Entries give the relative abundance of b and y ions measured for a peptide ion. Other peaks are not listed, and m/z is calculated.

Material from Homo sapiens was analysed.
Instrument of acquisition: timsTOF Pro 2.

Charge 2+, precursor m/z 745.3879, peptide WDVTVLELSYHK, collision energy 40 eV
401.1819 345 b3
502.2296 335 b4
534.2671 435 y4
601.2980 330 b5
647.3511 739 y5
714.3821 285 b6
776.3937 315 y6
843.4247 345 b7
889.4778 500 y7
988.5462 180 y8
1089.5939 999 y9
1188.6624 290 y10
1303.6892 230 y11

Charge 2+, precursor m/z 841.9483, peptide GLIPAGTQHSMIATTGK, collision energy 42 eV
305.1819 999 y3
477.2668 771 y5
590.3508 514 y6
738.4145 533 b8
808.4233 390 y8
945.4822 647 y9
1231.6100 609 y12
1399.6998 638 y14

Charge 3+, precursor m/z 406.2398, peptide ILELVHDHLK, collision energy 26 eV
260.1969 400 y2
325.1745 332 y5++
374.7086 575 y6++
397.2558 315 y3
479.2613 291 b8++
495.7720 246 y8++
512.2827 445 y4
552.3140 363 y9++
649.3416 999 y5
748.4100 376 y6
861.4941 144 y7
990.5367 140 y8
1103.6207 31 y9

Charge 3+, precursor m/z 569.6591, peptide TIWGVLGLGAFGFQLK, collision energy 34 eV
388.2554 772 y3
458.2398 672 b4
490.7818 806 y9++
535.3239 965 y4
557.3082 638 b5
592.3453 957 y5
727.4138 848 b7
739.4138 999 y6
810.4509 336 y7
867.4723 504 y8
1037.5779 823 y10
1150.6619 562 y11
1447.7732 76 b14

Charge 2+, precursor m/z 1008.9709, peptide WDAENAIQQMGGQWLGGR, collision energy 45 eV
289.1619 700 y3
373.1506 805 b3
402.2459 631 y4
502.1932 389 b4
588.3253 964 y5
616.2361 333 b5
687.2733 999 b6
716.3839 721 y6
773.4053 264 y7
800.3574 243 b7
830.4268 278 y8
928.4159 437 b8
961.4672 298 y9
1056.4745 576 b9
1089.5259 534 y10
1217.5844 659 y11
1301.5579 62 b12
1330.6685 444 y12
1401.7056 472 y13
1429.6165 250 b13
1515.7485 146 y14
1615.6958 153 b14

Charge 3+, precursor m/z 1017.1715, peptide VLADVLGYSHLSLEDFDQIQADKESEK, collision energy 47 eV
284.1969 999 b3
399.2238 617 b4
467.7274 140 y8++
498.2922 301 b5
524.2695 426 y9++
528.2797 661 b10++
620.3250 507 y5
668.3978 676 b7
719.3464 367 y12++
735.3519 595 y6
806.3890 470 y7
831.4611 367 b8
897.9232 779 y15++
918.4931 397 b9
934.4476 411 y8
941.4393 874 y16++
997.9813 691 y17++
1001.9915 426 b18++
1066.5107 536 y18++
1175.5902 228 y10
1276.6112 470 y22++
1279.6423 433 b23++
1344.1636 375 b24++
1419.1774 433 y25++

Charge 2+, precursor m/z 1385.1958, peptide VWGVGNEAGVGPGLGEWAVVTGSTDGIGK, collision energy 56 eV
374.2398 221 y4
489.2668 362 y5
590.3144 292 y6
677.3464 281 y7
734.3679 432 y8
742.3519 367 b7
813.3890 794 b8
835.4156 999 y9
870.4105 351 b9
934.4840 778 y10
969.4789 729 b10
1026.5004 491 b11
1033.5524 243 y11
1104.5895 313 y12
1123.5531 475 b12
1290.6688 103 y13
1293.6586 59 b14
1350.6801 205 b15
1419.7114 351 y14
1476.7329 308 y15

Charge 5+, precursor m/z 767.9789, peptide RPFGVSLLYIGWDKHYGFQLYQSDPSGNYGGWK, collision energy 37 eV
401.2296 342 b3
435.7634 456 b8++
483.2274 999 y9++
517.2951 456 b9++
557.3195 315 b5
610.2984 510 y5
644.3515 391 b6
724.3413 527 y6
757.4355 461 b7
781.3628 538 y7
868.3948 271 y8
870.5196 402 b8
952.4341 299 y17++
965.4476 640 y9
1033.5829 233 b9
1080.4745 310 y10
1133.0839 494 b19++
1146.6670 413 b10
1166.5427 451 y20++
1167.5065 233 y11
1189.6259 250 b20++
1378.7029 195 b23++

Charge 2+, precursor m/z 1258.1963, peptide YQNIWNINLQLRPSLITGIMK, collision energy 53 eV
448.2588 842 y4
519.2562 999 b4
549.3065 759 y5
705.3355 325 b5
932.4625 229 b7
959.5594 999 y9
1046.5054 734 b8
1115.6605 361 y10
1356.8032 662 y12
1697.0143 108 y15